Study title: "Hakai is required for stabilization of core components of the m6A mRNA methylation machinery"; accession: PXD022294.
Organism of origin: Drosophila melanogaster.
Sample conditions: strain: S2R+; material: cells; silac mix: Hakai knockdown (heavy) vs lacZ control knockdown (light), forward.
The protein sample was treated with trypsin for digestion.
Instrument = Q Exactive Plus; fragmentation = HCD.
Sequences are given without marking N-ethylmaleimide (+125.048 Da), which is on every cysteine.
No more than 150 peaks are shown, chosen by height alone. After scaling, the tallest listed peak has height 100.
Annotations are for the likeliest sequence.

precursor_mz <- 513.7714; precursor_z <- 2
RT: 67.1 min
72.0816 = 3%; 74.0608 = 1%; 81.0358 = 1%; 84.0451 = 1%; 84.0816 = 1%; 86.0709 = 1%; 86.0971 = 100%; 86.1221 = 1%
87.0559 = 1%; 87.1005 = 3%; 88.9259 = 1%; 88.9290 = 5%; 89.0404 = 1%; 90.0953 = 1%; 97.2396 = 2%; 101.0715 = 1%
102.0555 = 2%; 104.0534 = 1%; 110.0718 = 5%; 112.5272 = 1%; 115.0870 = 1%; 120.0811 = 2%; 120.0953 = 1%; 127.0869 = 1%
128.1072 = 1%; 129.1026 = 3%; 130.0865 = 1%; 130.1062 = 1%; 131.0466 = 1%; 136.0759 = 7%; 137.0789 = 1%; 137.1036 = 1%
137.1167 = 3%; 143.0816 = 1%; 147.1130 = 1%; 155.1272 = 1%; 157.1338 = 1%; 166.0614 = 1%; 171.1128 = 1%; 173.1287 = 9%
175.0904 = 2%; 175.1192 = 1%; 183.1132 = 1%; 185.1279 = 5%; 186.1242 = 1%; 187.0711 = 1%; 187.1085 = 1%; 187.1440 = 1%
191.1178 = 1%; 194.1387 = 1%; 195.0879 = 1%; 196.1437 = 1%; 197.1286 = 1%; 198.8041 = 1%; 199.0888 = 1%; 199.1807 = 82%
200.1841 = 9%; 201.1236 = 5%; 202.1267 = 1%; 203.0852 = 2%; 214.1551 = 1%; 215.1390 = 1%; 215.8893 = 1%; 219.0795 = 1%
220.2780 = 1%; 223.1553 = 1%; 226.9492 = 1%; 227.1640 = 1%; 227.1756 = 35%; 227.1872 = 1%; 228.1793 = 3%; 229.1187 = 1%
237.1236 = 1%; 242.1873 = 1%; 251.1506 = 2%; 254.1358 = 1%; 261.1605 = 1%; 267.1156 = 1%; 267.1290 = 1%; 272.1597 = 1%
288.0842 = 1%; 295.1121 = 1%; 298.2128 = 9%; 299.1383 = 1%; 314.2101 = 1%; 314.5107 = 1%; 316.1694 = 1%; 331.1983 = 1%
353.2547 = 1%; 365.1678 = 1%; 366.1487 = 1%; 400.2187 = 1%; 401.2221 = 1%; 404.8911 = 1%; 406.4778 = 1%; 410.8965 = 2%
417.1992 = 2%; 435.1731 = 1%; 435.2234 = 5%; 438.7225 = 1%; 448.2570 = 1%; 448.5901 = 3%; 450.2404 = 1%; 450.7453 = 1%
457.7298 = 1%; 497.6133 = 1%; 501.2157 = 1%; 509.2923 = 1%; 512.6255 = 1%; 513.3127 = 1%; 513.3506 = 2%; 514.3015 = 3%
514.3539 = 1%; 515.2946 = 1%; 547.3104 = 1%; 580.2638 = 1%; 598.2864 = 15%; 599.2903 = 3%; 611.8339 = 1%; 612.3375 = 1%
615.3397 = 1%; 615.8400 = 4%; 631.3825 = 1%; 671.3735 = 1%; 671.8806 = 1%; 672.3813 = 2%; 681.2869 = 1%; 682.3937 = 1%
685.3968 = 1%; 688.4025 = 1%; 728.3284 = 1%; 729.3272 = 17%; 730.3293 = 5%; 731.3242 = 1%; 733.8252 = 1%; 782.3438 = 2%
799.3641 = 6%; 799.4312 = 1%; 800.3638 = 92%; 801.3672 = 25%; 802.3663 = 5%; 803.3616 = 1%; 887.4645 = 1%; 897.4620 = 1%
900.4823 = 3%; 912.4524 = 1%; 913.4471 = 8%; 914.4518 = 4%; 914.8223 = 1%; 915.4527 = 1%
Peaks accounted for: immonium L/I at 86.0971 | y6 at 800.3638 | a2 at 199.1807 | b2 at 227.1756 | y6 isotope at 801.3672 | y5 at 729.3272 | y4 at 598.2864 | b3 at 298.2128 | a2 isotope at 200.1841 | y7 at 913.4471 | immonium Y at 136.0759 | y6 2nd isotope at 802.3663 | y3 at 435.2234 | y1 at 185.1279 | y5 isotope at 730.3293 | y7 isotope at 914.4518 | immonium L/I isotope at 87.1005 | b2 isotope at 228.1793 | y4 isotope at 599.2903 | int(AM-CO) at 175.0904 | int(AM) at 203.0852 | int(AMY) at 366.1487 | y2 at 272.1597 | immonium Y isotope at 137.0789 | immonium M at 104.0534 | y5 2+ at 365.1678 | int(IAM) at 316.1694 | int(MY-CO) at 267.1156 | y7 2nd isotope at 915.4527 | int(MY) at 295.1121
Peptide matches:
1. IIAMYYSR[+10.0083]	0.99
Modified residues: a heavy SILAC label on R8
Monoisotopic mass: 1025.5244 Da
Precursor error: +3.8 ppm
Backbone bonds with an ion: 7 of 7
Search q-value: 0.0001
Species: Drosophila melanogaster
Precursor neutral mass: 1025.528 Da
Stretches of unproven order: none